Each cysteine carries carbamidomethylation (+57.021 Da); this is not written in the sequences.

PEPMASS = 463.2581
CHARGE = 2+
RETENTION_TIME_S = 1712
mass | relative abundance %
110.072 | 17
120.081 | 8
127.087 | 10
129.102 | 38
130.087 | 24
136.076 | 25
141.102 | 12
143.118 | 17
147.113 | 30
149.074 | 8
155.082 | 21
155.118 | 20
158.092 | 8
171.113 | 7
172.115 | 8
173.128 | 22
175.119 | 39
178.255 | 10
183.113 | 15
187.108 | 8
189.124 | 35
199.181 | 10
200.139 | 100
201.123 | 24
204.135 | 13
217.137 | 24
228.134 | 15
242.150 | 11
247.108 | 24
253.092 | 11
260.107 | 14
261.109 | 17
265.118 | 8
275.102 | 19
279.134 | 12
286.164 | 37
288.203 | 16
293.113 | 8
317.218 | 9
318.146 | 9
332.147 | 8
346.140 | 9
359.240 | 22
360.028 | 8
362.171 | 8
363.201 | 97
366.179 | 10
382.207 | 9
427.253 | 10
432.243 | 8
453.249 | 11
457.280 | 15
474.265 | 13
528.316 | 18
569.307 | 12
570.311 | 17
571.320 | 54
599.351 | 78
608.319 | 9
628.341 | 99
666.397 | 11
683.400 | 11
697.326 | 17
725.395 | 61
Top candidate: LSPGPDLAR (99%)
Monoisotopic mass: 924.5029 Da; Explained intensity: 36%; Backbone bonds with an ion: 6 of 8; Precursor neutral mass: 924.502 Da
Peaks accounted for: 158.092 = y1-17 | 173.128 = a2 | 175.119 = y1 | 183.113 = b2-18 | 201.123 = b2 | 286.164 = y5(2+) | 359.240 = y3 | 363.201 = y7(2+) | 474.265 = y4 | 571.320 = y5 | 628.341 = y6 | 725.395 = y7
Probably mixed in: AGLLHDIGK, charge 2, m/z 462.27; its peaks: 147.113 = y1 | 204.135 = y2 | 242.150 = b3 | 317.218 = y3 | 432.243 = y4 | 569.307 = y5

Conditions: The analysed material came from Moorella thermoacetica ATCC 39073. Sample details: strain: ATCC 39073. Enzymatic digestion was performed using trypsin. MS2 spectra: HCD, acquired on Orbitrap Fusion Lumos.